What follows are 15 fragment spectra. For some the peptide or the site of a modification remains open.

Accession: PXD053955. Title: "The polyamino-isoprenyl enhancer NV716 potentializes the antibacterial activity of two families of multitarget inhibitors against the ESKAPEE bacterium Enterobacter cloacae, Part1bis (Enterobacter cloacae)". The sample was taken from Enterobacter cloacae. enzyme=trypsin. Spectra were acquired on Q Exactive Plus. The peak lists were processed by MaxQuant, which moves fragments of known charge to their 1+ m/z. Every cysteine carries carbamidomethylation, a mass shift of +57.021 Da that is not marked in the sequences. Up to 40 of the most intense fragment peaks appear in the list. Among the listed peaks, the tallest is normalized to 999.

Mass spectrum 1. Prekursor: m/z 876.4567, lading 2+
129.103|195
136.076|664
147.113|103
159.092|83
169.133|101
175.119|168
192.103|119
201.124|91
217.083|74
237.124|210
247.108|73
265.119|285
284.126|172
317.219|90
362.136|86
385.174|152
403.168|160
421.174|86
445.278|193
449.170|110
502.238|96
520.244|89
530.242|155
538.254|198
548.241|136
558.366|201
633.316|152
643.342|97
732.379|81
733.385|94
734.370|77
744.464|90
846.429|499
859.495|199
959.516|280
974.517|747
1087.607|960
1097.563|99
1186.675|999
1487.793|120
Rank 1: YTS[Formyl]SVVIDDSVIQGIK (fairly high, 85%)
Explained intensity: 64%; Taxon: Enterobacter cloacae
Peak annotations:
ion	m/z
y_1 +K	147.113
y_3 +GI	317.219
y_4 +Q	445.278
y_5 +I	558.366
y_7 +SV	744.464
y_8 +D	859.495
y_9 +D	974.517
y_10 +I	1087.607
y_11 +V	1186.675
y_14 +S[Formyl]SV	1487.793
b_2 +YT	265.119
y_1-H2O	129.103
b_2-H2O	247.108
b_3-H2O	362.136
b_4-H2O	449.170
b_5-H2O	548.241
a_2	237.124
TS[Formyl] internal	217.083
imm. Y	136.076

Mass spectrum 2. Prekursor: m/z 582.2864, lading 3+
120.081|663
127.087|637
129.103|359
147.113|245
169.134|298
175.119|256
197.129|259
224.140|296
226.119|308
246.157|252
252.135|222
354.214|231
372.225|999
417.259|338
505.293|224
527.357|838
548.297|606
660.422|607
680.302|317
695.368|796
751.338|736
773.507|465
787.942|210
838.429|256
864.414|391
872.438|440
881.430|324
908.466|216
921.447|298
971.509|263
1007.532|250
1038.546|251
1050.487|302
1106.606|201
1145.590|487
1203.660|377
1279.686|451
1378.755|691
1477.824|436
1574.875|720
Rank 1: VGDEHAAALGEFMK[Carbamyl]AR (fairly high, 90%)
Explained intensity: 34%
Peak annotations:
ion	m/z
y_1 +R	175.119
y_2 +A	246.157
y_3 +K[Carbamyl]	417.259
y_4 +M	548.297
y_5 +F	695.368
y_7 +GE	881.430
b_7	680.302
b_8 +A	751.338
b_9 +L	864.414
b_10 +G	921.447
b_11 +E	1050.487
a_2	129.103
imm. F	120.081

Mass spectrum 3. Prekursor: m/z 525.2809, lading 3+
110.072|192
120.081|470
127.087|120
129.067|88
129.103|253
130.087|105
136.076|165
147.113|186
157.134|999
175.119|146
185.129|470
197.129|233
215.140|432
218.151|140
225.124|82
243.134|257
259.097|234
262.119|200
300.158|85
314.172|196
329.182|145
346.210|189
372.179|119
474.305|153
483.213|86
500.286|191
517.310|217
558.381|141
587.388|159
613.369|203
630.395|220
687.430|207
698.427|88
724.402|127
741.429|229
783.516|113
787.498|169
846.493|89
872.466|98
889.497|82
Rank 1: ALEIEEMQLK[Carbamyl]QAK (fairly high, 90%)
Explained intensity: 60%
Peak annotations:
ion	m/z
y_1 +K	147.113
y_2 +A	218.151
y_3 +Q	346.210
y_4 +K[Carbamyl]	517.310
y_5 +L	630.395
y_7 +MQ	889.497
b_2 +AL	185.129
b_3 +E	314.172
y_1-H2O	129.103
y_1-NH3	130.087
y_3-NH3	329.182
y_4-NH3	500.286
y_5-NH3	613.369
y_6-NH3	741.429
y_7-NH3	872.466
a_2	157.134
LE-CO internal	215.140
LE-H2O internal	225.124
LE internal	243.134
EIE internal	372.179

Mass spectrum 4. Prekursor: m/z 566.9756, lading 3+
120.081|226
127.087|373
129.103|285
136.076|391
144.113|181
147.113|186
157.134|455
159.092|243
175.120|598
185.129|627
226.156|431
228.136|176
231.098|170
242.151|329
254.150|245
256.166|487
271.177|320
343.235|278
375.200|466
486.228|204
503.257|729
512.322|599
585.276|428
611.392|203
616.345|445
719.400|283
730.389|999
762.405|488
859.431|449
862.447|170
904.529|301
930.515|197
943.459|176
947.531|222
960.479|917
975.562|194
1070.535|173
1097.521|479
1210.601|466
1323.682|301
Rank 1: K[Carbamyl]VLQVQTENLQAER (medium, 75%); or [Carbamyl]-KVLQVQTENLQAER (very low, 15%)
The peaks do not settle the modification site.
Taxon: Enterobacter cloacae
Peak annotations (best match):
ion	m/z
y_1 +R	175.120
y_3 +AE	375.200
y_4 +Q	503.257
y_5 +L	616.345
y_6 +N	730.389
y_7 +E	859.431
y_8 +T	960.479
b_2 +K[Carbamyl]V	271.177
b_4 +LQ	512.322
b_5 +V	611.392
y_4-NH3	486.228
y_8-NH3	943.459
y_9-H2O	1070.535
b_2-NH3	254.150
b_2-H2O(2+)	127.087
a_1	144.113
QV internal	228.136
TE internal	231.098
LQ internal	242.151

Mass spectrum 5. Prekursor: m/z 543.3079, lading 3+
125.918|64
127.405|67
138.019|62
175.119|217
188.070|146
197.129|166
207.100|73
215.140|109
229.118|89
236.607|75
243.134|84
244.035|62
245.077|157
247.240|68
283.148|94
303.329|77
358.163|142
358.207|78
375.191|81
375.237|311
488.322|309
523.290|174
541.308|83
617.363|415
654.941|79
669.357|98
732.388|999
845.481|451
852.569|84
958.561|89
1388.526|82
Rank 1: ELLGQQLLDEIVTR as its M+1 isotope (high, 99%)
Explained intensity: 75%
Peak annotations:
ion	m/z
y_1 +R	175.119
y_3 +VT	375.237
y_4 +I	488.322
y_5 +E	617.363
y_6 +D	732.388
y_7 +L	845.481
y_8 +L	958.561
b_2 +EL	243.134
b_5 +LGQ	541.308
b_6 +Q	669.357
y_3-NH3	358.207
b_5-H2O	523.290
a_2	215.140
LD internal	229.118
DE internal	245.077
LDE internal	358.163

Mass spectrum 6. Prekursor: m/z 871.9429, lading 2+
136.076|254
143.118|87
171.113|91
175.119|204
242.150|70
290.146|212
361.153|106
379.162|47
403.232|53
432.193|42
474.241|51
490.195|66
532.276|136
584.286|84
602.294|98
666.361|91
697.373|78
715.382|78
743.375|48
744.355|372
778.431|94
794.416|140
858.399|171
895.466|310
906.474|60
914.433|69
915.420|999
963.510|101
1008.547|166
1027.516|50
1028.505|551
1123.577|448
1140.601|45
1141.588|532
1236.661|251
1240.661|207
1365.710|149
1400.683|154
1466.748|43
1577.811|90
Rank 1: GIATCVLLGNPDEIN[Deamidated]R (high, 99%)
Explained intensity: 70%
Peak annotations:
ion	m/z
y_1 +R	175.119
y_2 +N[Deamidated]	290.146
y_3 +I	403.232
y_4 +E	532.276
y_6 +PD	744.355
y_7 +N	858.399
y_8 +G	915.420
y_9 +L	1028.505
y_10 +L	1141.588
y_11 +V	1240.661
y_12 +C	1400.683
b_2 +GI	171.113
b_3 +A	242.150
b_6 +TCV	602.294
b_7 +L	715.382
y_10-H2O	1123.577
b_6-H2O	584.286
b_7-H2O	697.373
a_2	143.118
TCV internal	361.153
ATCV internal	432.193
TCVL internal	474.241

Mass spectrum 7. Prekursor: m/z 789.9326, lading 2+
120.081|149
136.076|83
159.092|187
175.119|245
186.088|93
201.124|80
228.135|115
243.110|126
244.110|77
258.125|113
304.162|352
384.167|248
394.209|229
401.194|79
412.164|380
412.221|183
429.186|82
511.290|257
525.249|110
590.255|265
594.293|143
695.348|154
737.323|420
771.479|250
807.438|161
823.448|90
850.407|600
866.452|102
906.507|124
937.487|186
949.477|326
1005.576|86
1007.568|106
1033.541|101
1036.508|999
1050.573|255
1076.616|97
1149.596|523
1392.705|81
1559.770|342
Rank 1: AWLMAVVGAEYVLR as its M+1 isotope (fairly high, 85%)
Explained intensity: 13%; Taxon: Enterobacter cloacae
Peak annotations:
ion	m/z
y_1 +R	175.119
y_7	807.438
y_8 +V	906.507
y_9 +V	1005.576
y_10 +A	1076.616
b_2 +AW	258.125
imm. Y	136.076
imm. W	159.092

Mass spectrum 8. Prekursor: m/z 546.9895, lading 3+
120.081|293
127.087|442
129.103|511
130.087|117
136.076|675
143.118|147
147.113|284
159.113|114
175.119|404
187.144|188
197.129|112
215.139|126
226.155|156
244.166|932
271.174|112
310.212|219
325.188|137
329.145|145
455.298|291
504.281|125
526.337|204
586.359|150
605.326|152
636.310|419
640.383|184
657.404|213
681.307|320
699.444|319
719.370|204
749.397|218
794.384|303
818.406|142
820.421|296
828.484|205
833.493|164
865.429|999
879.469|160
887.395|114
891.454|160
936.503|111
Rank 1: no reliable match

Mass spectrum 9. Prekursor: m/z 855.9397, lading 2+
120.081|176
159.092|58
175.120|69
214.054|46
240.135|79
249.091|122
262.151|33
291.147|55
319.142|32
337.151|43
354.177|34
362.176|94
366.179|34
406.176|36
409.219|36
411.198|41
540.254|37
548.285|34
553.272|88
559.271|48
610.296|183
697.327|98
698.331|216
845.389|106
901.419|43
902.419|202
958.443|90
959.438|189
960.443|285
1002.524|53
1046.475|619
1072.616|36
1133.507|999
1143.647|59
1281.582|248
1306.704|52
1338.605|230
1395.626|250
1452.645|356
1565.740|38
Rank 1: no peptide assigned

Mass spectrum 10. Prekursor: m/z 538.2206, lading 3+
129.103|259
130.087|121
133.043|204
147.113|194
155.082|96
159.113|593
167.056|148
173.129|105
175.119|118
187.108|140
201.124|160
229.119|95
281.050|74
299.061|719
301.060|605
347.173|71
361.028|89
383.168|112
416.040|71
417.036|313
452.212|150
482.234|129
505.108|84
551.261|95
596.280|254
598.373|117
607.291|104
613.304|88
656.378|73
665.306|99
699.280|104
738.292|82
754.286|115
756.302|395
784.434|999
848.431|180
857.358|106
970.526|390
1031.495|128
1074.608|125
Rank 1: STHGVNCTGSCSW[Dioxidation]K (fairly high, 90%)
Explained intensity: 27%
Peak annotations:
ion	m/z
y_1 +K	147.113
y_3 +SW[Dioxidation]	452.212
y_5 +SC	699.280
b_4	383.168
b_5 +V	482.234
b_6 +N	596.280
b_7 +C	756.302
b_8 +T	857.358
y_1-H2O	129.103
y_1-NH3	130.087
y_2-H2O	347.173
b_7-H2O	738.292
imm. C(cam)	133.043

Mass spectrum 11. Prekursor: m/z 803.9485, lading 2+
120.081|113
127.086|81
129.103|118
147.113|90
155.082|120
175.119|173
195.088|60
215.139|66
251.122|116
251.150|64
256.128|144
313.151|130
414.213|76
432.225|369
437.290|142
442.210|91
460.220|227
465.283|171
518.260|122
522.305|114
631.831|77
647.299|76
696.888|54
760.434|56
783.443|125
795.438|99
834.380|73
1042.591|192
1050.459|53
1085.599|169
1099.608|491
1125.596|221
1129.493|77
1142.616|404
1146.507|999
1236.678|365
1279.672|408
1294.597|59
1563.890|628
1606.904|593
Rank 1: LTLHGPLDEATLK[Carbamyl]R (very low, 35%)
Peak annotations:
ion	m/z
y_1 +R	175.119
y_6	760.434
y_9 +PLD	1085.599
y_10 +G	1142.616
y_11 +H	1279.672
y_12(2+) +L	696.888
b_2 +LT	215.139
b_4 +LH	465.283
b_5 +G	522.305
y_10-NH3	1125.596
y_11-NH3(2+)	631.831
a_4	437.290
prec-NH3(2+)	795.438
prec	1606.904

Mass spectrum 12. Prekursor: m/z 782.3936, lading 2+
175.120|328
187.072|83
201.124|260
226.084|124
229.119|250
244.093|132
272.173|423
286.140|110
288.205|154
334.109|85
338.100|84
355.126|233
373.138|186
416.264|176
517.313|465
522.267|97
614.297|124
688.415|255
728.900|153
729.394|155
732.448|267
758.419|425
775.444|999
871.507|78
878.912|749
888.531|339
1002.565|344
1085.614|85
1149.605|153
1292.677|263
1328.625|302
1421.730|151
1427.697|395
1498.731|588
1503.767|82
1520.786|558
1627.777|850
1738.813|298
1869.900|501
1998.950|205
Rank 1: VEGEM[Oxidation]NLSK[Carbamyl]TQLR (fairly high, 90%)
Explained intensity: 39%; Taxon: Enterobacter cloacae
Peak annotations:
ion	m/z
y_1 +R	175.120
y_2 +L	288.205
y_3 +Q	416.264
y_4 +T	517.313
y_5 +K[Carbamyl]	688.415
y_6 +S	775.444
y_7 +L	888.531
y_8 +N	1002.565
y_9 +M[Oxidation]	1149.605
b_2 +VE	229.119
b_3 +G	286.140
y_6-NH3	758.419
y_7-NH3	871.507
y_9-CH4SO	1085.614
a_2	201.124
GEM[Oxidation] internal	334.109

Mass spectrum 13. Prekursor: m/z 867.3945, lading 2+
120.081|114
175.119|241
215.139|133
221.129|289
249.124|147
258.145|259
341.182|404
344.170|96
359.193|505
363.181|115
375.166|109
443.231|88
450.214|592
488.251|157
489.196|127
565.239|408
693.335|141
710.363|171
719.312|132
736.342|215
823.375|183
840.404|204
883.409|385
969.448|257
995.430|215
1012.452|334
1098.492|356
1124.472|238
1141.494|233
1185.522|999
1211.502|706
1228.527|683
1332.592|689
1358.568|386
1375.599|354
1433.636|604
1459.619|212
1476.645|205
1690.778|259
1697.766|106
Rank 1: SGITFSEEFK[Carbamyl]DSGMR (fairly high, 90%)
Explained intensity: 64%
Peak annotations:
ion	m/z
y_1 +R	175.119
y_3 +GM	363.181
y_4 +S	450.214
y_5 +D	565.239
y_6 +K[Carbamyl]	736.342
y_7 +F	883.409
y_8 +E	1012.452
y_9 +E	1141.494
y_10 +S	1228.527
y_11 +F	1375.599
y_12 +T	1476.645
b_3 +SGI	258.145
b_4 +T	359.193
y_6-NH3	719.312
y_8-NH3	995.430
y_9-NH3	1124.472
y_10-NH3	1211.502
y_11-NH3	1358.568
y_12-NH3	1459.619
b_4-H2O	341.182
b_5-H2O	488.251
IT internal	215.139
TF-CO internal	221.129
TF internal	249.124
imm. F	120.081

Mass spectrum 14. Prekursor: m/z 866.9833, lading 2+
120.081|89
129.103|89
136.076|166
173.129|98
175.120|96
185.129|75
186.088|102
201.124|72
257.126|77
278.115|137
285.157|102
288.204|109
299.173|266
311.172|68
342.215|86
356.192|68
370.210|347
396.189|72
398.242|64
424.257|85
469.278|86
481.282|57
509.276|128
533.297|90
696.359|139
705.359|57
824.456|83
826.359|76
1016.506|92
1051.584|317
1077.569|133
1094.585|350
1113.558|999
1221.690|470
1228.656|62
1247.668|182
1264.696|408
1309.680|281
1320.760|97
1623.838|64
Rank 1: no reliable match

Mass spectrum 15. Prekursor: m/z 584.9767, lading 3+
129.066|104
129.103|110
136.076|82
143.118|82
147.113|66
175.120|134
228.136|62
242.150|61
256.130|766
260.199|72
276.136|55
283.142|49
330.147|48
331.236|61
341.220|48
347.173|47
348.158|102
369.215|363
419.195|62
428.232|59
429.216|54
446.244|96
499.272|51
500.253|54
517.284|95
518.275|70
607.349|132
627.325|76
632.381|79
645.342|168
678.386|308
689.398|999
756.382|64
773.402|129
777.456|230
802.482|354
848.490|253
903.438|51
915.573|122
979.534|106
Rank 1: QFAVAQQMAVAFEALK as its M+1 isotope (high, 99%)
Explained intensity: 42%
Peak annotations:
ion	m/z
y_1 +K	147.113
y_2 +L	260.199
y_3 +A	331.236
y_5 +FE	607.349
y_6 +A	678.386
y_7 +V	777.456
y_8 +A	848.490
y_9 +M	979.534
b_2 +QF	276.136
b_3 +A	347.173
b_4 +V	446.244
b_5 +A	517.284
b_6 +Q	645.342
b_7 +Q	773.402
y_1-H2O	129.103
b_3-NH3	330.147
b_4-H2O	428.232
b_4-NH3	429.216
b_5-H2O	499.272
b_5-NH3	500.253
b_6-H2O	627.325
AVA internal	242.150
AFE internal	348.158
AFEA internal	419.195